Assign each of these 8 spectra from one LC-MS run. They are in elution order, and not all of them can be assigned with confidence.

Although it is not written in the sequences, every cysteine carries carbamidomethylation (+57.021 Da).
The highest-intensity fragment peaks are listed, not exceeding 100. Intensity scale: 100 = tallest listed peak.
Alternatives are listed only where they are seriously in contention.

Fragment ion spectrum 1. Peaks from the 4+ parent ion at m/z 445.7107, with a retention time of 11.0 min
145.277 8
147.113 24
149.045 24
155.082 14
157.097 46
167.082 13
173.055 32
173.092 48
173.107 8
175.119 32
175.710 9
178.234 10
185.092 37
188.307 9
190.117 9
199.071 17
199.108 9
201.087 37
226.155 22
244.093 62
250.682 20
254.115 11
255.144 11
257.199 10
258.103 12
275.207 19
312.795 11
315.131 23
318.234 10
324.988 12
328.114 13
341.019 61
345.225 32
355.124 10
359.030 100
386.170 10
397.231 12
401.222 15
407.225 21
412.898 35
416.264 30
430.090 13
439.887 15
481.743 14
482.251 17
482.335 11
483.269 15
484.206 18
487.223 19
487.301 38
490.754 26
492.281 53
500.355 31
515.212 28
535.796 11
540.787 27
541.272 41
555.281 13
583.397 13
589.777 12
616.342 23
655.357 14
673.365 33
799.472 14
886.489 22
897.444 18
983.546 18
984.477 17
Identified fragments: 147.113 is y1 +K; 275.207 is y2 +K; 500.355 is y4 +PK; 250.682 is y4²⁺; 897.444 is y7 +SET[Phospho]; 984.477 is y8 +S; 541.272 is y9²⁺ +P; 201.087 is b2 +AE; 515.212 is b6; 257.199 is y2-H2O; 583.397 is y5-H3PO4; 799.472 is y7-H3PO4; 983.546 is y9-H3PO4; 492.281 is y9-H3PO4²⁺; 535.796 is y10-H3PO4²⁺; 655.357 is y13-H3PO4²⁺; 355.124 is b4-H2O; 173.092 is a2; 244.093 is internal DGA; 315.131 is internal DGAA
Peptide call: AEDGAAPSPSSET[Phospho]PKKK
How sure: 90%
Could also be: AEDGAAPSPSS[Phospho]ETPKKK - 5%
Same sequence; the site is what is uncertain.
Theoretical neutral mass: 1778.8088 Da; Protein's organism: Mus musculus

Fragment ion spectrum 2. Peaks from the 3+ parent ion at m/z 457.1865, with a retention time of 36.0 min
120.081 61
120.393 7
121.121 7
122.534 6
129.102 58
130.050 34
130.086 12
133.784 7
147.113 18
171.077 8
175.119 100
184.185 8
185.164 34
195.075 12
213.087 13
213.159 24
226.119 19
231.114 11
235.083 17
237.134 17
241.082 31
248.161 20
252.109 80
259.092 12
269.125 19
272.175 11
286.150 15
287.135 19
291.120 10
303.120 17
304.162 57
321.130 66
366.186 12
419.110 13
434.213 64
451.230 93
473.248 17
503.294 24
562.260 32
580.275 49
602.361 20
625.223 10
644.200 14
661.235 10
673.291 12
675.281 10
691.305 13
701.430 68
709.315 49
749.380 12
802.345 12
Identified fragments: 175.119 is y1 +R; 304.162 is y2 +E; 451.230 is y3 +F; 226.119 is y3²⁺; 580.275 is y4 +E; 709.315 is y5 +E; 252.109 is b2 +NH; 419.110 is b3 +S[Phospho]; 661.235 is b5 +LE; 286.150 is y2-H2O; 287.135 is y2-NH3; 562.260 is y4-H2O; 691.305 is y5-H2O; 235.083 is b2-NH3; 321.130 is b3-H3PO4; 434.213 is b4-H3PO4; 241.082 is internal EE-H2O; 259.092 is internal EE; 120.081 is F immonium
Peptide call: NHS[Phospho]LEEEFER
How sure: 99%
Could also be: -
Theoretical neutral mass: 1368.5347 Da; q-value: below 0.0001; Protein's organism: Mus musculus

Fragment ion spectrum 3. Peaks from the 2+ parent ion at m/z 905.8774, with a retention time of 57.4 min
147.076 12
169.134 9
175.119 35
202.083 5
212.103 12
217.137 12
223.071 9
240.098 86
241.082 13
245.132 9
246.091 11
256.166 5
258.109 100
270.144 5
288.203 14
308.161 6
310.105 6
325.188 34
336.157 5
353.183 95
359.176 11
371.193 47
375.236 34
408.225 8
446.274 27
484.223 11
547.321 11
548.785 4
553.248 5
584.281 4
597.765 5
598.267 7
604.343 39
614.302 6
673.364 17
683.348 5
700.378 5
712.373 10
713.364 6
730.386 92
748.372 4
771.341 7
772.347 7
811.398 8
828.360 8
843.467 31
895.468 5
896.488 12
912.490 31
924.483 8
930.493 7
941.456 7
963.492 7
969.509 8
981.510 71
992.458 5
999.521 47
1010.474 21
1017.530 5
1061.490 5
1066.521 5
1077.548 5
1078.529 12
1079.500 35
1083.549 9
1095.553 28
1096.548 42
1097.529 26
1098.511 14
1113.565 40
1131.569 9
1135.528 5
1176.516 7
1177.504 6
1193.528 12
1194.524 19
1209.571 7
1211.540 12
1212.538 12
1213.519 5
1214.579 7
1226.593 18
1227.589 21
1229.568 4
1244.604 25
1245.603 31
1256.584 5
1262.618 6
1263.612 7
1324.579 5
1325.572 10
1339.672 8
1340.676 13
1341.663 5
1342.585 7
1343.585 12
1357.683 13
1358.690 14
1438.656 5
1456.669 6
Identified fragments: 175.119 is y1 +R; 288.203 is y2 +L; 375.236 is y3 +S; 446.274 is y4 +A; 547.321 is y5 +T; 604.343 is y6 +G; 771.341 is y7 +S[Phospho]; 828.360 is y8 +G; 941.456 is y9 +L; 258.109 is b2 +EQ; 371.193 is b3 +L; 673.364 is y7-H3PO4; 730.386 is y8-H3PO4; 843.467 is y9-H3PO4; 1010.474 is y10-H3PO4; 1211.540 is y12-H3PO4; 1342.585 is y13-H3PO4; 240.098 is b2-H2O; 241.082 is b2-NH3; 353.183 is b3-H2O; 484.223 is b4-H2O; 598.267 is b5-H2O; 202.083 is internal NS; 217.137 is internal LM-CO; 245.132 is internal LM; 246.091 is internal MN; 359.176 is internal LMN; 1212.538 is y12-H3PO4+i
Peptide call: EQLMNSS[Phospho]LGS[Phospho]GTASLR
How sure: 60%
Could also be: EQLMNS[Phospho]SLGS[Phospho]GTASLR - 40%
Same sequence; the site is what is uncertain.
Protein's organism: Mus musculus

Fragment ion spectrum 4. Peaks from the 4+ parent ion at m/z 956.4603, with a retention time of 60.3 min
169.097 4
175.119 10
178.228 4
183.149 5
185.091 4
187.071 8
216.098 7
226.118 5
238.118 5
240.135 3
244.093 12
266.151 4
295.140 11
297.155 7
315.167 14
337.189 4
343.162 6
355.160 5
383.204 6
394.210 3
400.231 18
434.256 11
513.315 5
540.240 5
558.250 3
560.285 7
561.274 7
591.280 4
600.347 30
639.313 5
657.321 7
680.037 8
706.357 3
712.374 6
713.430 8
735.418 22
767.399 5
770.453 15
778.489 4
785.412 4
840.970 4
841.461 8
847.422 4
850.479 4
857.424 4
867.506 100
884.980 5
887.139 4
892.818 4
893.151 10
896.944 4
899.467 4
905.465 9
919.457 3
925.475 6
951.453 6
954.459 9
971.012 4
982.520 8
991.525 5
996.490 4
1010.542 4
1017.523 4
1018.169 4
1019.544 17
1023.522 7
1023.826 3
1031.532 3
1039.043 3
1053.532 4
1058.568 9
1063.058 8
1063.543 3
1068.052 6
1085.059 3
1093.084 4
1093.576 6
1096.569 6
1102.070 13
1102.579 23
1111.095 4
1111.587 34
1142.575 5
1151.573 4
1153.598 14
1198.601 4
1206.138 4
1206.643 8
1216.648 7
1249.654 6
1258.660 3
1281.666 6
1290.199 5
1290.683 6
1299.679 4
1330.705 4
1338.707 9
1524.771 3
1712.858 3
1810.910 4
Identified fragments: 175.119 is y1 +R; 400.231 is y3 +PQ; 513.315 is y4 +L; 600.347 is y5 +S; 713.430 is y6 +I; 770.453 is y7 +G; 867.506 is y8 +P; 434.256 is y8²⁺; 1096.569 is y10 +ND; 1153.598 is y11 +G; 1281.666 is y12 +Q; 1524.771 is y15 +SGV; 925.475 is y26³⁺; 187.071 is b2 +GE; 244.093 is b3 +G; 343.162 is b4 +V; 558.250 is b6 +SQ; 657.321 is b7 +V; 383.204 is y3-NH3; 850.479 is y8-NH3; 1206.138 is y23-H3PO4²⁺; 1290.199 is y25-H3PO4²⁺; 1338.707 is y26-H3PO4²⁺; 540.240 is b6-H2O; 639.313 is b7-H2O; 951.453 is b11-H3PO4; 216.098 is a3; 315.167 is a4; 169.097 is internal PA; 226.118 is internal PQ; 266.151 is internal PPA; 1206.643 is y23-H3PO4²⁺+i
Peptide call: GEGVSQVGPGT[Phospho]PPAPES[Phospho]PRKPISGVQGNDPGISLPQR
How sure: 95%
Could also be: -
Theoretical neutral mass: 3821.8139 Da; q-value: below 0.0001; Protein's organism: Mus musculus

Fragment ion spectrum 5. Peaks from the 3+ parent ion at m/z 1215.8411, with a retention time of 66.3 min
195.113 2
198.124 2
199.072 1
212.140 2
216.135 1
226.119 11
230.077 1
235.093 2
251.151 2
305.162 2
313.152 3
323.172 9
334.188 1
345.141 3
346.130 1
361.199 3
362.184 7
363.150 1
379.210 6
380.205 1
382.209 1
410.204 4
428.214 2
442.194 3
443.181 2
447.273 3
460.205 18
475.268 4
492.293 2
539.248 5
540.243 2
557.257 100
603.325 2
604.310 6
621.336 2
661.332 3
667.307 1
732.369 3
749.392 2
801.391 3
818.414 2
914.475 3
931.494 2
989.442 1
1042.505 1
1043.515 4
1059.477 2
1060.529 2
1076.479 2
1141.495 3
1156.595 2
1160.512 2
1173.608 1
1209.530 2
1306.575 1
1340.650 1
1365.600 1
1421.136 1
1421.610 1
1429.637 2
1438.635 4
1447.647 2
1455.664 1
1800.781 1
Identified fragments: 235.093 is y2 +SE; 363.150 is y3 +Q; 460.205 is y4 +P; 557.257 is y5 +P; 379.210 is b3 +QLH; 492.293 is b4 +I; 621.336 is b5 +E; 749.392 is b7 +GA; 345.141 is y3-H2O; 442.194 is y4-H2O; 443.181 is y4-NH3; 539.248 is y5-H2O; 667.307 is y6-H2O; 361.199 is b3-H2O; 362.184 is b3-NH3; 475.268 is b4-NH3; 603.325 is b5-H2O; 604.310 is b5-NH3; 661.332 is b6-NH3; 732.369 is b7-NH3; 818.414 is b8-H3PO4; 931.494 is b9-H3PO4; 1141.495 is b10-NH3; 1455.664 is b13-H3PO4; 195.113 is internal PP; 198.124 is internal QP-CO; 216.135 is internal SK; 226.119 is internal QP; 230.077 is internal ND; 251.151 is internal LH; 313.152 is internal PQS; 323.172 is internal QPP; 410.204 is internal PPQS
Peptide call: QLHIEGAS[Phospho]LELS[Phospho]DDDTESKTSDVNDTQPPQSE
How sure: 30%
Could also be: QLHIEGAS[Phospho]LELSDDDTESKTS[Phospho]DVNDTQPPQSE - 20%; QLHIEGAS[Phospho]LELSDDDTES[Phospho]KTSDVNDTQPPQSE - 15%; QLHIEGAS[Phospho]LELSDDDTESKT[Phospho]SDVNDTQPPQSE - 10%
Same sequence; the site is what is uncertain.

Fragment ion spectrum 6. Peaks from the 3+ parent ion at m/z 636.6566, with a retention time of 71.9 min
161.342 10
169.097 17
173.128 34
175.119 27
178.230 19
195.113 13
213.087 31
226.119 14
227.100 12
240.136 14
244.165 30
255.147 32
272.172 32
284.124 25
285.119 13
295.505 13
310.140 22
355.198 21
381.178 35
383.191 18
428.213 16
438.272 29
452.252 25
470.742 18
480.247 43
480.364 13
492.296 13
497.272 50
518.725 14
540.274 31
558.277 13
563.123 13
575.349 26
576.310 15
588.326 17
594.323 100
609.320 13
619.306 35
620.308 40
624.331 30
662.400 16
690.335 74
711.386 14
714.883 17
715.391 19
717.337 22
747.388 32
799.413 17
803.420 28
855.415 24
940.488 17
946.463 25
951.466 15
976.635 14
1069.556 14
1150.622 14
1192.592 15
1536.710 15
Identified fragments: 244.165 is y2 +PK; 428.213 is y7²⁺; 1150.622 is y10 +PVV; 624.331 is y11²⁺ +P; 855.415 is b8; 575.349 is y11-H3PO4²⁺; 213.087 is b2-H2O
Peptide call: [Acetyl]-TSESTLPPVVPPLHS[Phospho]PK
How sure: 90%
Could also be: -
Theoretical neutral mass: 1906.9441 Da; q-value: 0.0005; Protein's organism: Mus musculus

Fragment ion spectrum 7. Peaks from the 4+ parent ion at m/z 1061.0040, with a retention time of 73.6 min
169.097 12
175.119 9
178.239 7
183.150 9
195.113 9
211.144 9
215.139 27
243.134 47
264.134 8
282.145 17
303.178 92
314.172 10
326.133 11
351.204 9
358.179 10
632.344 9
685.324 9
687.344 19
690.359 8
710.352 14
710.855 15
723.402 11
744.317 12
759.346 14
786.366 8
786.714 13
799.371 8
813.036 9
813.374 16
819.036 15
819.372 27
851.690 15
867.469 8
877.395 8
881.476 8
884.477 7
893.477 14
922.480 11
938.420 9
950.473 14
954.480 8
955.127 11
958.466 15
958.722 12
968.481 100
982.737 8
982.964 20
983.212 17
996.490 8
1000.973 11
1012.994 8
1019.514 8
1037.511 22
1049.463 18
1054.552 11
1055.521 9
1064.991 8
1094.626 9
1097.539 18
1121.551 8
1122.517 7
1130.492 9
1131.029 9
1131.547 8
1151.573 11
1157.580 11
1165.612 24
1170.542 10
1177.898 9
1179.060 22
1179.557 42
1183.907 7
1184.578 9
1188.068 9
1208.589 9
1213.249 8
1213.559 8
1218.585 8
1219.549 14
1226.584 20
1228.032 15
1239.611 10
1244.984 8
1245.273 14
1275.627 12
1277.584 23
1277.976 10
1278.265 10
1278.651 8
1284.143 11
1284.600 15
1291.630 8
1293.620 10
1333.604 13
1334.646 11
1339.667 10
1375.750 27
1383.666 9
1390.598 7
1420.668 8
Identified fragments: 175.119 is y1 +R; 303.178 is y2 +Q; 687.344 is y6; 968.481 is y9 +PPS; 759.346 is y13²⁺; 851.690 is y22³⁺; 1277.584 is y36³⁺; 243.134 is b2 +LE; 314.172 is b3 +A; 893.477 is b19²⁺; 950.473 is y9-H2O; 1037.511 is y10-H3PO4; 710.352 is y13-H3PO4²⁺; 1049.463 is y19-H3PO4²⁺; 1228.032 is y22-H3PO4²⁺; 1284.600 is y23-H3PO4²⁺; 884.477 is b19-H2O²⁺; 215.139 is a2; 264.134 is internal PPS-H2O; 282.145 is internal PPS; 358.179 is internal PPY; 685.324 is internal PPYPTE; 710.855 is y13-H3PO4²⁺+i
Peptide call: LEAPPSPSLGSGLGSKPLPPYPTEPSS[Phospho]PERS[Phospho]PPSPATDQR
How sure: 45%
Could also be: LEAPPSPSLGSGLGSKPLPPYPT[Phospho]EPSSPERS[Phospho]PPSPATDQR - 10%; LEAPPSPSLGSGLGSKPLPPYPTEPS[Phospho]SPERS[Phospho]PPSPATDQR - 10%; LEAPPSPSLGSGLGSKPLPPYPTEPSS[Phospho]PERSPPS[Phospho]PATDQR - 5%
Same sequence; the site is what is uncertain.

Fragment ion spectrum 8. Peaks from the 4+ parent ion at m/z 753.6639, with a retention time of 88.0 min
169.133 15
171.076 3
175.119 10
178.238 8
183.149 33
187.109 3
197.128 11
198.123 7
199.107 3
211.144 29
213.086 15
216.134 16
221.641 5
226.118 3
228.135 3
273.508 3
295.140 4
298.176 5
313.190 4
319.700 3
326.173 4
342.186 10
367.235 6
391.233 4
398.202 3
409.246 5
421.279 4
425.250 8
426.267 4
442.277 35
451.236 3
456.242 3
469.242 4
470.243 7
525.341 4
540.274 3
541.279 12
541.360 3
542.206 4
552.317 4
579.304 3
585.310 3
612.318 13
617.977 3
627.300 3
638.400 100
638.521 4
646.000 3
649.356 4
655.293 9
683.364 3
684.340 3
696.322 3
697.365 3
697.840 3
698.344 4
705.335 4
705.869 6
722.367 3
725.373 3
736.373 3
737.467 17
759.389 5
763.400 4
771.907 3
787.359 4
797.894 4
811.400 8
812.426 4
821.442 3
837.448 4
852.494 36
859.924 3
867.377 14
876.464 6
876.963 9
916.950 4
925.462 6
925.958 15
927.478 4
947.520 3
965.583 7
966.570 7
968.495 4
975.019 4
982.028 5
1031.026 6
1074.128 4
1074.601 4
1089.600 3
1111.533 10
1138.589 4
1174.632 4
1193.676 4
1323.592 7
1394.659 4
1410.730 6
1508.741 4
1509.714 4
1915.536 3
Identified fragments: 175.119 is y1 +R; 442.277 is y4 +PVA; 221.641 is y4²⁺; 638.400 is y6 +PV; 319.700 is y6²⁺; 737.467 is y7 +V; 852.494 is y8 +D; 965.583 is y9 +L; 216.134 is b2 +SK; 313.190 is b3 +P; 426.267 is b4 +I; 425.250 is y4-NH3; 198.123 is b2-H2O; 199.107 is b2-NH3; 409.246 is b4-NH3; 1410.730 is b27-NH3²⁺; 342.186 is internal PIM; 367.235 is internal VPVA; 421.279 is internal PIPI; 456.242 is internal NLLD
Peptide call: SKPIPIMPAS[Phospho]PQKGHAVNLLDVPVPVAR
How sure: 90%
Could also be: -
Theoretical neutral mass: 3010.6191 Da; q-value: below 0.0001; Protein's organism: Mus musculus

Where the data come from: organism=Mus musculus. Enzymatic digestion was performed using trypsin. The measurements used Orbitrap Fusion Lumos as the mass spectrometer and HCD for fragmentation.